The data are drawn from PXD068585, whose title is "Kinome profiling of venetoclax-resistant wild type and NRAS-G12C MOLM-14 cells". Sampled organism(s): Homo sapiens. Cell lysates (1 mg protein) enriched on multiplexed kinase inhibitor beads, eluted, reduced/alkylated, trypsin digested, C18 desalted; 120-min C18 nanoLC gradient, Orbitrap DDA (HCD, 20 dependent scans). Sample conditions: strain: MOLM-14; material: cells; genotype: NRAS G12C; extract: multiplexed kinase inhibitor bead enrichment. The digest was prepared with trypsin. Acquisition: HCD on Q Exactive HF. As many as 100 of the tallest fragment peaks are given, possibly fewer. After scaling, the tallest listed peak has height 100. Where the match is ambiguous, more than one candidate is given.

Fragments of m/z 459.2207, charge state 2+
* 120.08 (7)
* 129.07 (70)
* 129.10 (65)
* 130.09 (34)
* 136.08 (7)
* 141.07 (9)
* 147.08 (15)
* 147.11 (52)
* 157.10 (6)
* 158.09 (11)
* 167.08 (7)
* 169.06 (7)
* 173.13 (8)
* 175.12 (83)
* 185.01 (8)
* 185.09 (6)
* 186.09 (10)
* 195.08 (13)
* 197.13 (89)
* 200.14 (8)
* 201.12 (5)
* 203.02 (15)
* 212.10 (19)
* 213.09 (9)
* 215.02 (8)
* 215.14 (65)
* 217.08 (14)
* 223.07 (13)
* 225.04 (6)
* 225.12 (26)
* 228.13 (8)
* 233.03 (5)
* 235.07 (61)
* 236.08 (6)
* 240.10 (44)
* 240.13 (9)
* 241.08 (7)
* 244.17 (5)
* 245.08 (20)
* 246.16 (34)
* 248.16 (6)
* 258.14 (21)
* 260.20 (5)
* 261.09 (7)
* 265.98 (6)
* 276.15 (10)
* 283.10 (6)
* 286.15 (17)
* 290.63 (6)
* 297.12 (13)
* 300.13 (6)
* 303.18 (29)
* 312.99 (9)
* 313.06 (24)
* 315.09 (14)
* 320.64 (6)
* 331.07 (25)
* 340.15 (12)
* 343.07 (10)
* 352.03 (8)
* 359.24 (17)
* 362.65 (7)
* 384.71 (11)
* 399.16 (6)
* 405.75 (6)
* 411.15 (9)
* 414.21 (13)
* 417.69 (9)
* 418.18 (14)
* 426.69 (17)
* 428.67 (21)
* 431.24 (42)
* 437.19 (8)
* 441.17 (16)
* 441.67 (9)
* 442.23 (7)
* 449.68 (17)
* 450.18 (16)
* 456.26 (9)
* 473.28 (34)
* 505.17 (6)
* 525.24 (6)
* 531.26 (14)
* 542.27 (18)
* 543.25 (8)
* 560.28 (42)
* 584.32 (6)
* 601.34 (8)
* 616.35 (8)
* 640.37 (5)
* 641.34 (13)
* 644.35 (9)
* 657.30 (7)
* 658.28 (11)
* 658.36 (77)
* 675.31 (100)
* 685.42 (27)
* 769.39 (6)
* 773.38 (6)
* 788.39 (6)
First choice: LEDQEQR (prob. 65%); else ELDGQEAR (prob. 10%)
Different peptides fit this precursor.
Measured neutral mass: 916.427 Da
Marked peaks (top candidate): 158.09: y1-17 | 175.12: y1 | 215.14: a2 | 225.12: b2-18 | 286.15: y2-17 | 303.18: y2 | 340.15: b3-18 | 414.21: y3-18 | 542.27: y4-18 | 543.25: y4-17 | 560.28: y4 | 657.30: y5-18 | 658.28: y5-17 | 675.31: y5